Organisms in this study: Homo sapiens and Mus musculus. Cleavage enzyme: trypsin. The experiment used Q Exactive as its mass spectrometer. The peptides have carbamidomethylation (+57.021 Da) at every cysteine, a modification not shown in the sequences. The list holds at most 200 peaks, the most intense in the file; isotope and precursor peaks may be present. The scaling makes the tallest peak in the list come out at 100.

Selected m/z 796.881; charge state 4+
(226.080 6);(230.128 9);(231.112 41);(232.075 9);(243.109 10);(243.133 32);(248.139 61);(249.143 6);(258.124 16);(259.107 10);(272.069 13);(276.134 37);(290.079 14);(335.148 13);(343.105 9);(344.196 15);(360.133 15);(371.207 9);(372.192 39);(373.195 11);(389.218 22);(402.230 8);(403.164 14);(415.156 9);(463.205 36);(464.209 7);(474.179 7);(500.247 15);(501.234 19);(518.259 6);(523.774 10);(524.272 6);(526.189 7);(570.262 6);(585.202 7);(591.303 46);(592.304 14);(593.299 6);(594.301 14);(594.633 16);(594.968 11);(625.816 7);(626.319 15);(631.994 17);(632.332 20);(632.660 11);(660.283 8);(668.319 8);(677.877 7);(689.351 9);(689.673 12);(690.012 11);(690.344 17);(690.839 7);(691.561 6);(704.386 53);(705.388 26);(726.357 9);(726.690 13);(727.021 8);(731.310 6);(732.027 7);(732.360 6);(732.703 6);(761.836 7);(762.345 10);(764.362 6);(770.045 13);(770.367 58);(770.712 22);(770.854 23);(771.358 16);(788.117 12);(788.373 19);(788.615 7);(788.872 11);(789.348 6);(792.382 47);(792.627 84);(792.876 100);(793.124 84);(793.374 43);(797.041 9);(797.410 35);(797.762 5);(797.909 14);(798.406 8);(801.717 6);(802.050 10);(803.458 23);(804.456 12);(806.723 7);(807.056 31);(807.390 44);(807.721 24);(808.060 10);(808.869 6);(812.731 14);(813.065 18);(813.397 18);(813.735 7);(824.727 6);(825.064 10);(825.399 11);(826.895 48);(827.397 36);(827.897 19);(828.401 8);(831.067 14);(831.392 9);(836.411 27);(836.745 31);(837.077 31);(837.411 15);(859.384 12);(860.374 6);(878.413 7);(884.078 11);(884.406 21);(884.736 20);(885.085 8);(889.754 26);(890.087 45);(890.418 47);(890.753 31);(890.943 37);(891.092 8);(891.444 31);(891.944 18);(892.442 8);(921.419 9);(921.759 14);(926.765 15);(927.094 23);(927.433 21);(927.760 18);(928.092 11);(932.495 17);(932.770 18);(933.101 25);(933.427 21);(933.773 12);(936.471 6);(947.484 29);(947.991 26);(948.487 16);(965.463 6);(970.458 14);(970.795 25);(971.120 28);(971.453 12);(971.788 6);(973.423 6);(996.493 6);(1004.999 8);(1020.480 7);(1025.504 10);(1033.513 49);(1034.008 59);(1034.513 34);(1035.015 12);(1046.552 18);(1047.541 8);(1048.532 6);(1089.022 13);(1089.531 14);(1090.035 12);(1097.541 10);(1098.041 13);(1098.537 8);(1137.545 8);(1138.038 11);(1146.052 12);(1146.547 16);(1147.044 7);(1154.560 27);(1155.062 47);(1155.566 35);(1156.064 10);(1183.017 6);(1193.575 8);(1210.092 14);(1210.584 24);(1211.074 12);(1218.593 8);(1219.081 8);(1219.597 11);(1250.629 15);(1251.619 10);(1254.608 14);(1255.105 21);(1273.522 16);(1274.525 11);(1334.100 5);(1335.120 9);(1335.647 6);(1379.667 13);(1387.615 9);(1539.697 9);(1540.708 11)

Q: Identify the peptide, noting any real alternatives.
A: QFLECAQNQGDIKLCEGFNEVLKQCR, very high

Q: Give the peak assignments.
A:
- 335.15: y2
- 463.21: y3
- 591.30: y4
- 704.39: y5
- 803.46: y6
- 402.23: y6(2+)
- 932.50: y7
- 1046.55: y8
- 523.77: y8(2+)
- 1250.63: y10
- 625.82: y10(2+)
- 1379.67: y11
- 690.34: y11(2+)
- 1539.70: y12
- 770.37: y12(2+)
- 826.90: y13(2+)
- 890.94: y14(2+)
- 594.30: y14(3+)
- 947.48: y15(2+)
- 631.99: y15(3+)
- 1005.00: y16(2+)
- 1033.51: y17(2+)
- 689.35: y17(3+)
- 1097.54: y18(2+)
- 732.03: y18(3+)
- 1154.56: y19(2+)
- 770.05: y19(3+)
- 1218.59: y20(2+)
- 812.73: y20(3+)
- 836.41: y21(3+)
- 889.75: y22(3+)
- 932.77: y23(3+)
- 970.46: y24(3+)
- 276.13: b2
- 389.22: b3
- 518.26: b4
- 761.84: y12-NH3(2+)
- 996.49: y16-NH3(2+)
- 1089.02: y18-NH3(2+)
- 1146.05: y19-NH3(2+)
- 1210.09: y20-NH3(2+)
- 258.12: b2-H2O
- 259.11: b2-NH3
- 371.21: b3-H2O
- 372.19: b3-NH3
- 500.25: b4-H2O
- 501.23: b4-NH3
- 660.28: b5-H2O
- 731.31: b6-H2O
- 859.38: b7-H2O
- 860.37: b7-NH3
- 973.42: b8-H2O
- 1273.52: b11-H2O
- 1387.62: b12-NH3
- 1183.02: b20-NH3(2+)
- 248.14: a2
- 792.38: prec-H2O(4+)
- 792.63: prec-NH3(4+)
- 232.08: int. CA
- 243.11: int. QN
- 243.13: int. LE
- 272.07: int. EC-H2O
- 290.08: int. EC
- 360.13: int. CAQ
- 403.16: int. LEC
- 415.16: int. NQGD
- 474.18: int. CAQN
- 249.14: a2 13C
- 373.20: b3-NH3 13C
- 464.21: y3 13C
- 524.27: y8(2+) 13C
- 592.30: y4 13C
- 594.63: y14(3+) 13C
- 594.97: y14(3+) 13C2
- 632.33: y15(3+) 13C
- 632.66: y15(3+) 13C2
- 690.84: y11(2+) 13C
- 705.39: y5 13C
- 732.36: y18(3+) 13C
- 792.88: prec-NH3(4+) 13C
- 793.12: prec-NH3(4+) 13C2
- 793.37: prec-NH3(4+) 13C3
- 804.46: y6 13C
- 813.07: y20(3+) 13C
- 813.40: y20(3+) 13C2
- 813.74: y20(3+) 13C3
- 827.40: y13(2+) 13C
- 827.90: y13(2+) 13C2
- 828.40: y13(2+) 13C3
- 836.75: y21(3+) 13C
- 837.08: y21(3+) 13C2
- 837.41: y21(3+) 13C3
- 890.09: y22(3+) 13C
- 890.42: y22(3+) 13C2
- 890.75: y22(3+) 13C3
- 891.44: y14(2+) 13C
- 891.94: y14(2+) 13C2
- 892.44: y14(2+) 13C3
- 933.10: y23(3+) 13C
- 933.43: y23(3+) 13C2
- 947.99: y15(2+) 13C
- 948.49: y15(2+) 13C2
- 970.80: y24(3+) 13C
- 1034.01: y17(2+) 13C
- 1034.51: y17(2+) 13C2
- 1035.02: y17(2+) 13C3
- 1089.53: y18-NH3(2+) 13C
- 1090.04: y18-NH3(2+) 13C2
- 1098.04: y18(2+) 13C
- 1098.54: y18(2+) 13C2
- 1146.55: y19-NH3(2+) 13C
- 1147.04: y19-NH3(2+) 13C2
- 1155.06: y19(2+) 13C
- 1155.57: y19(2+) 13C2
- 1156.06: y19(2+) 13C3
- 1210.58: y20-NH3(2+) 13C
- 1274.53: b11-H2O 13C
- 1540.71: y12 13C

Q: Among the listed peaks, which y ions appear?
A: y2, y3, y4, y5, y6, y7, y8, y10, y11, y12, y13, y14, y15, y16, y17, y18, y19, y20, y21, y22, y23 and y24.